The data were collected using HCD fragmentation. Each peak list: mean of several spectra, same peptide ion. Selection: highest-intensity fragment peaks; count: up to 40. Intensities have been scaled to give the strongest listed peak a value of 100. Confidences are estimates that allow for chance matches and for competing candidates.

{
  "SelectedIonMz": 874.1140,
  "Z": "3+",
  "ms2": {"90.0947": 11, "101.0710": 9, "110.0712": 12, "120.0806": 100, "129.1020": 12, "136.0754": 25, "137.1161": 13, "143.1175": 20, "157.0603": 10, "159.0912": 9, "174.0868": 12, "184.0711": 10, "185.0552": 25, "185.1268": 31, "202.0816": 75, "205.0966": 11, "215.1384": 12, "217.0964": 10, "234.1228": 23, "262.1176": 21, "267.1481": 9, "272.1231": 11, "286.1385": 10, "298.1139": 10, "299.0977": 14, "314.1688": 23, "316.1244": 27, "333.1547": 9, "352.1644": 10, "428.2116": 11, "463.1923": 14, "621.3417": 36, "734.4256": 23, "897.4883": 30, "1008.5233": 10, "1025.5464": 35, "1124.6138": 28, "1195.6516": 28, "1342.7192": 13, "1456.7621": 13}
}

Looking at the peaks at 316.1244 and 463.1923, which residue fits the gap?
The spacing comes out at 147.0679. That corresponds to phenylalanine (F), residue mass 147.0684.

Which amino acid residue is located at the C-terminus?
R, that is, arginine.

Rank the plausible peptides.
NSNFFGLVDGLNFAVQYLGK[+8.0142]NER[+10.0083]
Probability: 99%

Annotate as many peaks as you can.
101.0710 [imm(Q)], 120.0806 [imm(F)], 136.0754 [imm(Y)], 174.0868 [a2], 184.0711 [b2-H2O], 185.0552 [b2-NH3], 185.1268 [y1], 202.0816 [b2], 205.0966 [int(FG)], 234.1228 [int(NF-CO)], 262.1176 [int(NF)], 272.1231 [int(VDG)], 286.1385 [int(DGL)], 298.1139 [b3-H2O], 299.0977 [b3-NH3], 314.1688 [y2], 316.1244 [b3], 333.1547 [int(NFA)], 352.1644 [int(FFG)], 428.2116 [y3], 463.1923 [b4], 621.3417 [y5], 734.4256 [y6], 897.4883 [y7], 1008.5233 [y8-NH3], 1025.5464 [y8], 1124.6138 [y9], 1195.6516 [y10], 1342.7192 [y11], 1456.7621 [y12]

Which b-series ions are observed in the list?
b2, b3 and b4.

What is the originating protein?
Outer membrane porin F (ompF, P02931), residues 163 to 185.

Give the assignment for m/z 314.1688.
The ion observed at m/z 314.1688 is y2. It represents the last 2 residues (ER), charge 1+.